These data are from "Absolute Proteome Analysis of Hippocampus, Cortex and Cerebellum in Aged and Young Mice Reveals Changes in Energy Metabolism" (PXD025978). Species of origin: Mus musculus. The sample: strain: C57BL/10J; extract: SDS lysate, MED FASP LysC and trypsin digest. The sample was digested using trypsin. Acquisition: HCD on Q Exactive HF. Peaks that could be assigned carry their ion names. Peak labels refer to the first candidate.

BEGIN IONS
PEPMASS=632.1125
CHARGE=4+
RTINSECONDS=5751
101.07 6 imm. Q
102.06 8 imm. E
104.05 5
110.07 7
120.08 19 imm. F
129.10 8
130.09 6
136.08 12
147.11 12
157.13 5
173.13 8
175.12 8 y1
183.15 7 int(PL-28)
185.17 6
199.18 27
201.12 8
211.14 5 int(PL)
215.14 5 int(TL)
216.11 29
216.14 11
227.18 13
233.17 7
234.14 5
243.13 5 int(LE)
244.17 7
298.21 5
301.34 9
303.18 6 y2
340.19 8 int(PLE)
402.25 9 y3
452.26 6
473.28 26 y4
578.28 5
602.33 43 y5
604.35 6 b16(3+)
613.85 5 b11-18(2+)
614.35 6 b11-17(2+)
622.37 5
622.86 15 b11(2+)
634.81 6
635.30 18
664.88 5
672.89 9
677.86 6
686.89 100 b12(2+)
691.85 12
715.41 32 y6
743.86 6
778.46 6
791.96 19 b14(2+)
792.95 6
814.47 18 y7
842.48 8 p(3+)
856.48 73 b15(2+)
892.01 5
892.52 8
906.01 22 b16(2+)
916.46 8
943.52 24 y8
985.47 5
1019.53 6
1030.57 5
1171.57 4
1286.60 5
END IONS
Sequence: FVERTLRLAGTQPLEVLEAVQR
Confidence in the match: 90%
Not ruled out: none close
Mods: none
Elemental formula: C112H189N33O33
Mass error: +3.3 ppm
Share of listed intensity explained: 60%
From protein: Ubiquitin-like modifier-activating enzyme 1 (Uba1, Q02053)
Species: Mus musculus
Residues whose order the peaks leave open: F1-T11, P13-L14
Probably mixed in: LIALSIDSVEDHLAWSK (3+), giving y1 147.11, b2 227.18, y2 234.14, b3 298.21, y8 985.47, y10 1171.57, y11 1286.60